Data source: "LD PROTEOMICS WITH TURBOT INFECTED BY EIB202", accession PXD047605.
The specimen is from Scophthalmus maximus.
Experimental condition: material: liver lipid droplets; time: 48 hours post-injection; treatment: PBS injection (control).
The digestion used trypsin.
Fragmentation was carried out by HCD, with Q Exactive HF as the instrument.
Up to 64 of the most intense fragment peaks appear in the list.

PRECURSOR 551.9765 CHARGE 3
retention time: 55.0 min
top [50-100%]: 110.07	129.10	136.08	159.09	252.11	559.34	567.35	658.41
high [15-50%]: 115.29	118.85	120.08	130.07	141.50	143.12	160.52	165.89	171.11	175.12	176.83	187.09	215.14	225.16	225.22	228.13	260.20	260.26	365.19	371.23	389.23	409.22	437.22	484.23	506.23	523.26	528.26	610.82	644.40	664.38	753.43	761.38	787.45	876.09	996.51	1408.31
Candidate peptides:
* KLEPVWNEVGLELK, 99%
Modifications: none
Elemental formula: C77H124N18O22
Error: -3.7 ppm
Backbone bonds with an ion: 8 of 13
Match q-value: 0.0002
Assigned peaks: 129.10 = y1-H2O | 159.09 = Imm-W | 225.16 = b2-NH3 | 260.20 = y2 | 371.23 = b3 | 389.23 = y3 | 559.34 = y5 | 567.35 = b5 | 658.41 = y6 | 753.43 = b6 | 787.45 = y7 | 996.51 = b8